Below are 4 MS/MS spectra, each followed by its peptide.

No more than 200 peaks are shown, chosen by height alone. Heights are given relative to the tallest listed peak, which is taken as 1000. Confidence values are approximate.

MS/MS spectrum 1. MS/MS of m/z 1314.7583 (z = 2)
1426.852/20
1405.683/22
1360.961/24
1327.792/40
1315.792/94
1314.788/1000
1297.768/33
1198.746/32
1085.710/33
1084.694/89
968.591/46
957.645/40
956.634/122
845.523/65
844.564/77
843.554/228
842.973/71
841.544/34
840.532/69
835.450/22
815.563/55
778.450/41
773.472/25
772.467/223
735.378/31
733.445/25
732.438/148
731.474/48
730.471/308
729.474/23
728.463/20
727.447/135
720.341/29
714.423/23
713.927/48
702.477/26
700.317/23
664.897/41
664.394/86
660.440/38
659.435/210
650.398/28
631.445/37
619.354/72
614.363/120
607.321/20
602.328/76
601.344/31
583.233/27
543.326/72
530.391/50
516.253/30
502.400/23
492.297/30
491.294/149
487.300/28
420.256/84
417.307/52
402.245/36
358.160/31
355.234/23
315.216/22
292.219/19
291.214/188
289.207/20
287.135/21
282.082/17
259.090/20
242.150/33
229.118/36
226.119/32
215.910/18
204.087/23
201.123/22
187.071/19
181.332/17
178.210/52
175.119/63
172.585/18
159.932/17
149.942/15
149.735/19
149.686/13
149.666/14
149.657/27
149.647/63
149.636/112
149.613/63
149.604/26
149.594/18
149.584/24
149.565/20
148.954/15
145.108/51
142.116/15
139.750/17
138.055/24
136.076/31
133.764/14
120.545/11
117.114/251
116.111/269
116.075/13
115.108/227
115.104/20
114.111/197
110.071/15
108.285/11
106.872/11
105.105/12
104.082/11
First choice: [iTRAQ4plex]-K[iTRAQ4plex]LEALLQGGEVEEVILQAEK[iTRAQ4plex]
Assignment confidence: 99%
Error: -3.4 ppm
Bonds covered: 18 of 19
Peak assignments:
* 114.111 = reporter
* 115.104 = reporter
* 115.108 = reporter
* 116.111 = reporter
* 117.114 = reporter
* 145.108 = cleaved tag
* 187.071 = GE internal
* 201.123 = EV-CO internal
* 229.118 = EV internal
* 242.150 = LQ internal
* 291.214 = y1
* 292.219 = y1 isotope
* 355.234 = LLQ internal
* 358.160 = EVE internal
* 402.245 = y2-H2O
* 417.307 = b1
* 420.256 = y2
* 491.294 = y3
* 492.297 = y3 isotope
* 502.400 = a2
* 530.391 = b2
* 601.344 = y4-H2O
* 602.328 = y4-NH3
* 619.354 = y4
* 631.445 = a3
* 659.435 = b3
* 660.440 = b3 isotope
* 664.394 = b10++
* 664.897 = b10++ isotope
* 702.477 = a4
* 713.927 = b11++
* 714.423 = b11++ isotope
* 730.471 = b4
* 731.474 = b4 isotope
* 732.438 = y5
* 733.445 = y5 isotope
* 778.450 = b12++
* 815.563 = a5
* 842.973 = b13++
* 843.554 = b5
* 844.564 = b5 isotope
* 845.523 = y6
* 956.634 = b6
* 957.645 = b6 isotope
* 1084.694 = b7
* 1198.746 = b9
* 1327.792 = b10
* 1426.852 = b11

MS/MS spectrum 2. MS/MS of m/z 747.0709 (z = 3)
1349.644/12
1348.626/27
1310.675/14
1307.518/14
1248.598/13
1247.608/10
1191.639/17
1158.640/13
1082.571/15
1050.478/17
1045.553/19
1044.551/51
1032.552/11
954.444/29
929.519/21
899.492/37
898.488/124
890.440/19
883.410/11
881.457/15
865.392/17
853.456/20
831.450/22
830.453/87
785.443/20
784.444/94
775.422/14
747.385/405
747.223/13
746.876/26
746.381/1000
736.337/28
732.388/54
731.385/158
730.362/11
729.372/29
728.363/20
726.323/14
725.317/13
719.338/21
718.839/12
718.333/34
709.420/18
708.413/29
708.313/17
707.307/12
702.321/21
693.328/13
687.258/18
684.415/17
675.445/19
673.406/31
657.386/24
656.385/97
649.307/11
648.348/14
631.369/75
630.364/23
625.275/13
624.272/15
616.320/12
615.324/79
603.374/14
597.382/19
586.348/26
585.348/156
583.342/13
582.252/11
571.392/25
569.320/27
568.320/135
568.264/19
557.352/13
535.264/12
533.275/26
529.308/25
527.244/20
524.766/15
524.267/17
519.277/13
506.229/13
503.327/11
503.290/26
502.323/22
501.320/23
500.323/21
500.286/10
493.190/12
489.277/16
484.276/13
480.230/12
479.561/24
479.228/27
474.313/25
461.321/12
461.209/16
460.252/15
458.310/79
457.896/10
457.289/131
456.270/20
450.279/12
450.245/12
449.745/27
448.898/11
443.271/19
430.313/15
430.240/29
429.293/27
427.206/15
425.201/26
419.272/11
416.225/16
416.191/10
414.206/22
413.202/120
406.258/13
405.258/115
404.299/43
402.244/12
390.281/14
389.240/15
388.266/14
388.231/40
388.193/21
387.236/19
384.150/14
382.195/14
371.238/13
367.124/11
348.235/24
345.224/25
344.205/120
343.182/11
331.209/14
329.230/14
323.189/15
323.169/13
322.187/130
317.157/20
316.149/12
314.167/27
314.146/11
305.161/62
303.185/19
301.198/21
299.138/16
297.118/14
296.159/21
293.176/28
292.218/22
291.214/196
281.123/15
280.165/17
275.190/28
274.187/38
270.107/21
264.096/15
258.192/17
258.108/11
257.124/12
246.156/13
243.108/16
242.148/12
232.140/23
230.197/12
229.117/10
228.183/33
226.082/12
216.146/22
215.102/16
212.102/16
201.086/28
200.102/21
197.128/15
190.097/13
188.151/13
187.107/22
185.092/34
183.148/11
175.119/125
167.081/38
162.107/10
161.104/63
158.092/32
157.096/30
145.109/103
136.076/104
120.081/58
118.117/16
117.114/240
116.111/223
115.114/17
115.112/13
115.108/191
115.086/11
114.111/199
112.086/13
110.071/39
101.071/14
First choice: [iTRAQ4plex]-AQIQAQNPSIDVVYYNK[iTRAQ4plex]
Assignment confidence: 99%
Error: +0.9 ppm
Bonds covered: 15 of 16
Peak assignments:
* 101.071 = imm Q
* 114.111 = reporter
* 115.108 = reporter
* 115.112 = reporter
* 115.114 = reporter
* 116.111 = reporter
* 117.114 = reporter
* 118.117 = reporter isotope
* 136.076 = imm Y
* 145.109 = cleaved tag
* 157.096 = PS-CO internal
* 167.081 = PS-H2O internal
* 185.092 = PS internal
* 187.107 = DV-CO internal
* 188.151 = a1
* 200.102 = QA internal
* 212.102 = NP internal
* 215.102 = DV internal
* 216.146 = b1
* 229.117 = ID internal
* 242.148 = QI internal
* 243.108 = QN internal
* 274.187 = y1-NH3
* 291.214 = y1
* 292.218 = y1 isotope
* 314.146 = AQN internal
* 316.149 = SID internal
* 344.205 = b2
* 388.231 = y2-NH3
* 405.258 = y2
* 406.258 = y2 isotope
* 413.202 = PSID internal
* 414.206 = PSID internal isotope
* 429.293 = a3
* 457.289 = b3
* 557.352 = a4
* 568.320 = y3
* 569.320 = y3 isotope
* 585.348 = b4
* 586.348 = b4 isotope
* 656.385 = b5
* 657.386 = b5 isotope
* 731.385 = y4
* 732.388 = y4 isotope
* 784.444 = b6
* 785.443 = b6 isotope
* 830.453 = y5
* 831.450 = y5 isotope
* 881.457 = b7-NH3
* 898.488 = b7
* 899.492 = b7 isotope
* 929.519 = y6
* 1044.551 = y7
* 1045.553 = y7 isotope
* 1082.571 = b9
* 1310.675 = b11

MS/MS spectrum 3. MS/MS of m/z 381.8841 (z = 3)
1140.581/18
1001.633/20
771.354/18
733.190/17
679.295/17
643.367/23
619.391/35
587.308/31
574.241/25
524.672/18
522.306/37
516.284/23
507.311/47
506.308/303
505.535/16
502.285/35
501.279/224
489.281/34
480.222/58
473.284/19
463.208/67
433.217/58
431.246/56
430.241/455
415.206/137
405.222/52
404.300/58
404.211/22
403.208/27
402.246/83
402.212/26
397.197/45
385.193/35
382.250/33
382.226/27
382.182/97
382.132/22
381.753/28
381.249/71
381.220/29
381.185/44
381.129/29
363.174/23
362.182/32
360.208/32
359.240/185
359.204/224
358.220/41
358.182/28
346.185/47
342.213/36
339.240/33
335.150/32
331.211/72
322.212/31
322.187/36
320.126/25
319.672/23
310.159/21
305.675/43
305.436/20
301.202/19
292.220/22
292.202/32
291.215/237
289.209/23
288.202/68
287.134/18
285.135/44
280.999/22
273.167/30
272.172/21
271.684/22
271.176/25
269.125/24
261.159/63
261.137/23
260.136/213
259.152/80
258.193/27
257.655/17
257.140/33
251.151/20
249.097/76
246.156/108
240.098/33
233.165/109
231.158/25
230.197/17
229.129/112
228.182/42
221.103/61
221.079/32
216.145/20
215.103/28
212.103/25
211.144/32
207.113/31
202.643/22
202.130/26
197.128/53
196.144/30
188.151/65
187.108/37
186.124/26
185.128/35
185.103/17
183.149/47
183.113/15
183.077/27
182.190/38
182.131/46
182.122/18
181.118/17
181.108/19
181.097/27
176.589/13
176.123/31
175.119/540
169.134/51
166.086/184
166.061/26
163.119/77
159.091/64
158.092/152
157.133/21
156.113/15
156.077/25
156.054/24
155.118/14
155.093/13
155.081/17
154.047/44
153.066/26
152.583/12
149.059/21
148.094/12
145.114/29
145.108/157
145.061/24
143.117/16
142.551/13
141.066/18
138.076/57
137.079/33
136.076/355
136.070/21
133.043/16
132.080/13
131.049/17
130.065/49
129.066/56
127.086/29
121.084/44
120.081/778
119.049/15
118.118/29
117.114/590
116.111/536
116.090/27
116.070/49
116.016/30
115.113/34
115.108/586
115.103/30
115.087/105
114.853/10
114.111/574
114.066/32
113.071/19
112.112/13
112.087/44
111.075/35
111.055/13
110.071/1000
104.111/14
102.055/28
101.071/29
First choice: [iTRAQ4plex]-DVAAHFLAR
Assignment confidence: 99%
Error: -1.2 ppm
Bonds covered: 8 of 8
Peak assignments:
* 110.071 = imm H
* 111.075 = imm H isotope
* 112.087 = imm R-NH3
* 114.111 = reporter
* 115.103 = reporter
* 115.108 = reporter
* 115.113 = reporter
* 116.111 = reporter
* 117.114 = reporter
* 118.118 = reporter isotope
* 120.081 = imm F
* 121.084 = imm F isotope
* 145.108 = cleaved tag
* 157.133 = LA-CO internal
* 158.092 = y1-NH3
* 175.119 = y1
* 176.123 = y1 isotope
* 185.128 = LA internal
* 229.129 = y2-NH3
* 233.165 = FL-CO internal
* 246.156 = y2
* 257.140 = HF-CO internal
* 260.136 = b1
* 261.137 = b1 isotope
* 261.159 = FL internal
* 285.135 = HF internal
* 319.672 = b5++
* 322.187 = y5++
* 331.211 = a2
* 342.213 = y3-NH3
* 359.204 = b2
* 359.240 = y3
* 360.208 = b2 isotope
* 402.246 = a3
* 430.241 = b3
* 431.246 = b3 isotope
* 473.284 = a4
* 489.281 = y4-NH3
* 501.279 = b4
* 502.285 = b4 isotope
* 506.308 = y4
* 507.311 = y4 isotope
* 643.367 = y5

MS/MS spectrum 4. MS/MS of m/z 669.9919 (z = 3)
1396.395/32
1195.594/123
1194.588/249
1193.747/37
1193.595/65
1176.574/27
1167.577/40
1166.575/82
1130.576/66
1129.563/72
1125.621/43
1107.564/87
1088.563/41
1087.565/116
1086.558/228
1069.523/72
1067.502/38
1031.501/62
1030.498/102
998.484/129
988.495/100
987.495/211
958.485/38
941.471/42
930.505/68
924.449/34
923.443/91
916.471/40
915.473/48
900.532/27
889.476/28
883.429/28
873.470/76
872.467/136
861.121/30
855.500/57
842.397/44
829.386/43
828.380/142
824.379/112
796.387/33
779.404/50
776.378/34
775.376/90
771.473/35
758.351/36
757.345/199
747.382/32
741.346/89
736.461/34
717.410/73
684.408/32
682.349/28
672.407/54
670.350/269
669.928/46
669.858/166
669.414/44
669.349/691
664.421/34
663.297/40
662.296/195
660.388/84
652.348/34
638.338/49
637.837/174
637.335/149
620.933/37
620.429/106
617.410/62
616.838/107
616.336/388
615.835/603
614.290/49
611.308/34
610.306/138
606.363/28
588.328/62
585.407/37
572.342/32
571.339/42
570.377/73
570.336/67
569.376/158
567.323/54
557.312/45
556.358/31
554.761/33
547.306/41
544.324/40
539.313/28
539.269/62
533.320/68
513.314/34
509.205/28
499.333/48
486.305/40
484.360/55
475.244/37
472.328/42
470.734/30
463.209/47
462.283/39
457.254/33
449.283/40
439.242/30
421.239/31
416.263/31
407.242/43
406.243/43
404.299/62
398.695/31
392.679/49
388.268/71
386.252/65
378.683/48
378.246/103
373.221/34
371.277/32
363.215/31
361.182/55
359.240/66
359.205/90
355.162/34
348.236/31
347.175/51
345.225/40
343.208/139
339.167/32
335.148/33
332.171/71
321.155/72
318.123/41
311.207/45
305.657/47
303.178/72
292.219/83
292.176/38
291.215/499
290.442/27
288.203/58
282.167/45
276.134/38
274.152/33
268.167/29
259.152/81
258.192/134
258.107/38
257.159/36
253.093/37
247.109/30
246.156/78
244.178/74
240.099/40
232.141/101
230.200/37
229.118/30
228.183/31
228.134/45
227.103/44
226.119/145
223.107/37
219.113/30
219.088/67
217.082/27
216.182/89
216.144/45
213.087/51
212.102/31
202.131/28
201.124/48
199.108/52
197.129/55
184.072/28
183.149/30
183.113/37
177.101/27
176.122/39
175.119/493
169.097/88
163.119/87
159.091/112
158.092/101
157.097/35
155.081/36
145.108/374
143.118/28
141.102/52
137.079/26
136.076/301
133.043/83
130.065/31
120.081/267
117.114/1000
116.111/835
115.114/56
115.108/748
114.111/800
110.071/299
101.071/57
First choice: [iTRAQ4plex]-HQEAMTPAGLAFFQC[Carbamidomethyl]R
Assignment confidence: 99%
Error: -1.9 ppm
Bonds covered: 13 of 15
Peak assignments:
* 101.071 = imm Q
* 110.071 = imm H
* 114.111 = reporter
* 115.108 = reporter
* 115.114 = reporter
* 116.111 = reporter
* 117.114 = reporter
* 120.081 = imm F
* 133.043 = imm C(cam)
* 145.108 = cleaved tag
* 158.092 = y1-NH3
* 175.119 = y1
* 176.122 = y1 isotope
* 226.119 = PAG internal
* 282.167 = b1
* 305.657 = b4++
* 318.123 = y2-NH3
* 335.148 = y2
* 463.209 = y3
* 539.269 = b3
* 557.312 = PAGLAF internal
* 610.306 = b4
* 611.308 = b4 isotope
* 741.346 = b5
* 757.345 = y5
* 758.351 = y5 isotope
* 824.379 = b6-H2O
* 828.380 = y6
* 829.386 = y6 isotope
* 842.397 = b6
* 941.471 = y7
* 998.484 = y8
* 1067.502 = b9
* 1069.523 = y9
* 1166.575 = y10
* 1167.577 = y10 isotope

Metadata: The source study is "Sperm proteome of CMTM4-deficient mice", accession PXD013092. The sample comes from Mus musculus. Digested with trypsin. Acquired on Q Exactive.